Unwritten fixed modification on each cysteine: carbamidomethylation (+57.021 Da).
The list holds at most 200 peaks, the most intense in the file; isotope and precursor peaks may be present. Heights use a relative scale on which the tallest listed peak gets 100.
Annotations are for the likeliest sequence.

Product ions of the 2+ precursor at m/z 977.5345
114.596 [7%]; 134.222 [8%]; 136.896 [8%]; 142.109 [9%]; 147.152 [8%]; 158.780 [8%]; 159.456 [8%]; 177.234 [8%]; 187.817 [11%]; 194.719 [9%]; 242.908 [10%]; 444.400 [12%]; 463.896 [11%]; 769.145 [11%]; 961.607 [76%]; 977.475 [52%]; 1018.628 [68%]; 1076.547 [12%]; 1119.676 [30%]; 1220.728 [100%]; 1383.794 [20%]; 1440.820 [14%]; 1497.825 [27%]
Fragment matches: 961.61 (y9); 1018.63 (y10 +G); 1119.68 (y11 +T); 1220.73 (y12 +T); 1383.79 (y13 +Y); 1440.82 (y14 +G); 1497.83 (y15 +G)
Peptide candidates:
#1 ALGGASGGYTTGPGPLVSLLR[Label:13C(6)15N(4)]: very likely
Monoisotopic mass: 1953.0559 Da
Precursor mass error: -0.7 ppm
Matched intensity: 64%
Backbone bonds with an ion: 7 of 20
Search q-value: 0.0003
From protein: 2-amino-3-ketobutyrate coenzyme A ligase, mitochondrial (GCAT, O75600)
Residues: 266-286
Organism: Homo sapiens
Precursor neutral mass: 1953.054 Da
Order taken from the database: A1-S6, P13-R21

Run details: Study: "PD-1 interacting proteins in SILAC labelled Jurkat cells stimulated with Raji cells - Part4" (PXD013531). The analysed material came from Homo sapiens. Sample conditions: strain: Jurkat T cells with heavy-labelled Raji B cells; material: PD-1-OST affinity-purified complexes from cell lysate; extract: Strep-Tactin affinity purification. Digestion: trypsin. Instrument | Orbitrap Fusion Lumos. The software merged each recognised isotope cluster into one peak at charge 1.